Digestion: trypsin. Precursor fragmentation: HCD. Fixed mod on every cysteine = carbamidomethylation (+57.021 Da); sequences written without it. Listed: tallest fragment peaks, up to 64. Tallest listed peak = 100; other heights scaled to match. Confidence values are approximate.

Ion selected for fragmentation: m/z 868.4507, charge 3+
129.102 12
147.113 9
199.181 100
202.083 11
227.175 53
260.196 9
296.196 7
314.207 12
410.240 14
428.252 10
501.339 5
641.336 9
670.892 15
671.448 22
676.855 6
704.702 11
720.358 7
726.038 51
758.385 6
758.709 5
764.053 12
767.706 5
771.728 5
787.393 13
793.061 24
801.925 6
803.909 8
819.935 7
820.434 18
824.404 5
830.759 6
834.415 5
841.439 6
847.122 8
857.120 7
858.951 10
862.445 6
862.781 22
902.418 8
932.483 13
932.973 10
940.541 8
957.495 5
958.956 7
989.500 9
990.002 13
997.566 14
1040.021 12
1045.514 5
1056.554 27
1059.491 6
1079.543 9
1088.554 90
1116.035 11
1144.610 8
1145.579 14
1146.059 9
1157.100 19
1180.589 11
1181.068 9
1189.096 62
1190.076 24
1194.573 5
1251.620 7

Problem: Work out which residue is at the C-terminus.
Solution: Lysine, K.

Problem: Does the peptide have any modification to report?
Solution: Yes. To report: oxidation on M14.

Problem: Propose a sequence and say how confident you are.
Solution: LISNPTNFNHIAHM[Oxidation]GPGDGIQILK
Match confidence: 0.99

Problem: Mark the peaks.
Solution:
* 147.113 = y_1
* 260.196 = y_2
* 501.339 = y_4
* 671.448 = y_6
* 940.541 = y_9
* 997.566 = y_10
* 1144.610 = y_11
* 641.336 = y_12++
* 676.855 = y_13++
* 801.925 = y_15++
* 858.951 = y_16++
* 932.483 = y_17++
* 989.500 = y_18++
* 1040.021 = y_19++
* 1088.554 = y_20++
* 1145.579 = y_21++
* 764.053 = y_21+++
* 1189.096 = y_22++
* 793.061 = y_22+++
* 830.759 = y_23+++
* 227.175 = b_2
* 314.207 = b_3
* 428.252 = b_4
* 803.909 = b_14++
* 1116.035 = b_21++
* 129.102 = y_1-H2O
* 1056.554 = y_20-CH4SO++
* 1079.543 = y_20-H2O++
* 1180.589 = y_22-NH3++
* 296.196 = b_3-H2O
* 410.240 = b_4-H2O
* 199.181 = a_2
* 847.122 = precursor-CH4SO+++
* 862.445 = precursor-H2O+++
* 862.781 = precursor-NH3+++
* 202.083 = int. SN
* 990.002 = y_18++ isotope